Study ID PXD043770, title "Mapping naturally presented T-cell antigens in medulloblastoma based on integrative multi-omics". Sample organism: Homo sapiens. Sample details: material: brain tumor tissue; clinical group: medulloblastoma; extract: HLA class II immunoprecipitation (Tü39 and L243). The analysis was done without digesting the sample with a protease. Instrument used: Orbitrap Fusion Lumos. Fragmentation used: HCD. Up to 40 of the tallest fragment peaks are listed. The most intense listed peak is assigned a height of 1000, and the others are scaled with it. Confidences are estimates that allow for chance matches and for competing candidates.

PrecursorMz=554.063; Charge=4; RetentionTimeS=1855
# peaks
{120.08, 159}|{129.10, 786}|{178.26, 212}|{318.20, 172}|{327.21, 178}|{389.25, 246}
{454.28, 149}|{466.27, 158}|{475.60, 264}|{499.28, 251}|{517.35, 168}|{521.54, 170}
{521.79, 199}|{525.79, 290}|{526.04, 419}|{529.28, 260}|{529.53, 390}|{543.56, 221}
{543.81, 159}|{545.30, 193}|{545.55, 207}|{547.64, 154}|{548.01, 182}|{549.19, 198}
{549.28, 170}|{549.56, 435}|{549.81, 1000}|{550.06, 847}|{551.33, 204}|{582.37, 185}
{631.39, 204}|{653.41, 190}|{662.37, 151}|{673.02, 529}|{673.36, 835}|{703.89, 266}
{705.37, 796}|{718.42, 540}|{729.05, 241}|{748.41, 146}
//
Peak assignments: y3 (389.25), y4 (517.35), y5 (631.39), y6 (718.42), y17^4+ (525.79), b10^2+ (662.37), b11^3+ (475.60), b12^2+ (748.41), b12^3+ (499.28), b11-H2O^2+ (703.89), parent-H2O^4+ (549.56), parent-NH3^4+ (549.81), y17^4+ iso1 (526.04), parent-NH3^4+ iso1 (550.06)
Candidate peptides:
1) LTYRRRLSYNTASNKTRL - 90%
Formula: C95H161N33O28
Calculated monoisotopic mass: 2212.2189 Da
Matched intensity: 42%
Source protein: Large ribosomal subunit protein eL34 (RPL34, P49207)
Position in protein: 5-22
Residues whose order the peaks leave open: T2-N10, T16-L18